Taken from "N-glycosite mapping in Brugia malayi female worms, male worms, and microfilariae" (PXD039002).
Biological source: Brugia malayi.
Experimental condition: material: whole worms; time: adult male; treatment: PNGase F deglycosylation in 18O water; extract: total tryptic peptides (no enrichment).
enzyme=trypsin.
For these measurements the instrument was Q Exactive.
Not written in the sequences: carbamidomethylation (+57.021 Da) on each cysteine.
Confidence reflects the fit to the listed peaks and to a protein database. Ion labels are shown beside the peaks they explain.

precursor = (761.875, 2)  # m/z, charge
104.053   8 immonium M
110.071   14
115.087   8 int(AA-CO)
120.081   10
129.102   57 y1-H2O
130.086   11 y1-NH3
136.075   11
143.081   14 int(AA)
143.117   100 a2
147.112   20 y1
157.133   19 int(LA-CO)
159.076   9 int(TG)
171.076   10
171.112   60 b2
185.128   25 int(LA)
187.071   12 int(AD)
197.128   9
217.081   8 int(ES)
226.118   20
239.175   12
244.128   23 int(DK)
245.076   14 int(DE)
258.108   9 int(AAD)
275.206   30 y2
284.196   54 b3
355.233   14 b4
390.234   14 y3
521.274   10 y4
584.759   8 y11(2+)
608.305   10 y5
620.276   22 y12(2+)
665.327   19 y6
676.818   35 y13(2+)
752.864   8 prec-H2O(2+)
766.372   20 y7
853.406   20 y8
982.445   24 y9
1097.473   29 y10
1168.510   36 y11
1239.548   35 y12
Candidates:
1. GILAADESTGSMDKK (confidence 99%)
Mods: none; Matched intensity: 90%; Backbone bonds with an ion: 13 of 14; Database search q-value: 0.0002; From protein: Fructose-bisphosphate aldolase (bma-aldo-1, A0A0H5S7G0); Organism: Brugia malayi